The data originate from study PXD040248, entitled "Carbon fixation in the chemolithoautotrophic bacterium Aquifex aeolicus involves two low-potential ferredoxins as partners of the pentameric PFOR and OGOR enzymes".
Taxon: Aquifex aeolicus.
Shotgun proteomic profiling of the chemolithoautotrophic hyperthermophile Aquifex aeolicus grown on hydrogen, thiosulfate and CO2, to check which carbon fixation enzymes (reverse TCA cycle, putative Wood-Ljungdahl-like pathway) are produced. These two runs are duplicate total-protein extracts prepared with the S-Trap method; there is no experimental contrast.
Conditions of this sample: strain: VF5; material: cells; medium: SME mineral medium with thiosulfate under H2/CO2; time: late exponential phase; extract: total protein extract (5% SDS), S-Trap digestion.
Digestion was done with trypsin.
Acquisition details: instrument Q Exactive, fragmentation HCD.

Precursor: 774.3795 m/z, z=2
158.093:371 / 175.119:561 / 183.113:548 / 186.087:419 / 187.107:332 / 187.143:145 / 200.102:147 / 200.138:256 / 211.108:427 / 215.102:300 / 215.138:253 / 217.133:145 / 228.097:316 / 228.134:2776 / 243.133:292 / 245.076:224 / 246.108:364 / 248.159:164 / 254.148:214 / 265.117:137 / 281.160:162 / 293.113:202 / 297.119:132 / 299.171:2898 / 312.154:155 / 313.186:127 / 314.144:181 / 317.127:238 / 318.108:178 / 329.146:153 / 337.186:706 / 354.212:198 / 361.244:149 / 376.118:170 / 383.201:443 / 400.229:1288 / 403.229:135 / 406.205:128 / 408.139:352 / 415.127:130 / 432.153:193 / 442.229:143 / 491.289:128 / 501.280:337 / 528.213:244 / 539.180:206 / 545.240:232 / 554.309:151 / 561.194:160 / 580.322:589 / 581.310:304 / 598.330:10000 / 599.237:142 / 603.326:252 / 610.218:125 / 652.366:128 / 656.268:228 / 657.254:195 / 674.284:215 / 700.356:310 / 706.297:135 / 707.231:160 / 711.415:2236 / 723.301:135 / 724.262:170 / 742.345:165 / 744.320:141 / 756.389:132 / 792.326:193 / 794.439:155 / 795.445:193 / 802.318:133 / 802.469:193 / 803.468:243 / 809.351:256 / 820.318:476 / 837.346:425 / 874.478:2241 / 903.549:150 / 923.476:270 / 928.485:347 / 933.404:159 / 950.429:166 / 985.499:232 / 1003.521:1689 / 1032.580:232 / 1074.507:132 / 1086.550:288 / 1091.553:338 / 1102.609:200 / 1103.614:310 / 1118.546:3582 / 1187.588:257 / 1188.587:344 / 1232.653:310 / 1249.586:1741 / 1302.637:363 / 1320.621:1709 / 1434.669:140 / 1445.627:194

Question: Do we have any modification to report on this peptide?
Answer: No modification to report.

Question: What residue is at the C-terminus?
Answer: Arginine, R.

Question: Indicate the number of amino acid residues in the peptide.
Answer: Peptide length = 13 residues.

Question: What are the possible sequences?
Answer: LNAMDEYIPTPQR (0.99)

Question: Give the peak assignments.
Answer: 598.330 (y5+), 1118.546 (y9+), 299.171 (b3+), 228.134 (b2+), 874.478 (y7+), 711.415 (y6+), 1249.586 (y10+), 1320.621 (y11+), 1003.521 (y8+), 400.229 (y3+), 580.322 (y5-H2O+), 175.119 (y1+), 820.318 (b7-NH3+), 383.201 (y3-NH3+), 211.108 (b2-NH3+), 837.346 (b7+), 186.087 (int(NA)), 158.093 (y1-NH3+), 408.139 (int(DEY)), 501.280 (y4+), 809.351 (a7+), 200.138 (a2+), 528.213 (b5-NH3+), 317.127 (int(NAM)), 545.240 (b5+), 656.268 (b6-H2O+), 245.076 (int(DE)), 674.284 (b6+), 539.180 (int(MDEY)), 293.113 (int(EY)), 657.254 (b6-NH3+), 432.153 (int(NAMD)), 376.118 (int(MDE)), 950.429 (b8+), 281.160 (b3-H2O+), 933.404 (b8-NH3+), 1434.669 (y12+), 265.117 (int(EY-CO))

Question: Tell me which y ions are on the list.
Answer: y1, y3, y4, y5, y6, y7, y8, y9, y10, y11 and y12.

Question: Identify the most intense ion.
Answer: mz=598.330; ion=y5+; description=the last 5 residues (PTPQR), charge 1+

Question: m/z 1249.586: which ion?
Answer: The peak at m/z 1249.586 is the ion y10+, which here means the last 10 residues (MDEYIPTPQR), charge 1+.

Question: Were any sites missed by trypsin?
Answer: None.